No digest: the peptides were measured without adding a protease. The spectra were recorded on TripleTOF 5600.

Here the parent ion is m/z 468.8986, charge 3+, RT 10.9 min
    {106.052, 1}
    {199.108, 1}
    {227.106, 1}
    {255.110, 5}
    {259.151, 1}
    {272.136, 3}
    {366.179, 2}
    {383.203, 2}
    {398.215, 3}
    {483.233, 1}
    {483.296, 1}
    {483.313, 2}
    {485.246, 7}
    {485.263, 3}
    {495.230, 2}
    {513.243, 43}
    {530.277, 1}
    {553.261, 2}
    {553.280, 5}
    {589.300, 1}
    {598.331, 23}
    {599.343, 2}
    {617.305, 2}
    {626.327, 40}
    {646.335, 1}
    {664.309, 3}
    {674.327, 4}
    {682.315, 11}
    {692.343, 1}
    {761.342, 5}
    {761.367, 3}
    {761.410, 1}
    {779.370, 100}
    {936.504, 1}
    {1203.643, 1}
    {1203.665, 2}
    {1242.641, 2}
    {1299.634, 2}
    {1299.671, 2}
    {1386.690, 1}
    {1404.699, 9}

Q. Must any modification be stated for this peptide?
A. No.

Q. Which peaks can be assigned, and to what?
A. 106.052 = y1, 199.108 = int. PE-CO, 227.106 = int. PE, 255.110 = b2-NH3, 272.136 = b2, 383.203 = int. PER, 398.215 = int. RPSG, 485.246 = a5, 495.230 = b5-H2O, 513.243 = b5, 530.277 = int. PERF, 553.280 = y5, 598.331 = a6, 599.343 = a6 isotope, 617.305 = int. PERFS, 626.327 = b6, 664.309 = y6-H2O, 674.327 = int. PERFSG, 682.315 = y6, 761.367 = y7-H2O, 779.370 = y7, 1242.641 = b11, 1299.634 = b12, 1404.699 = precursor

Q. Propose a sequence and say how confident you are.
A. DRPSGIPERFSGS [secure]

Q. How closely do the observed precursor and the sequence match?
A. The expected m/z is 468.9004, making the error -3.8 ppm.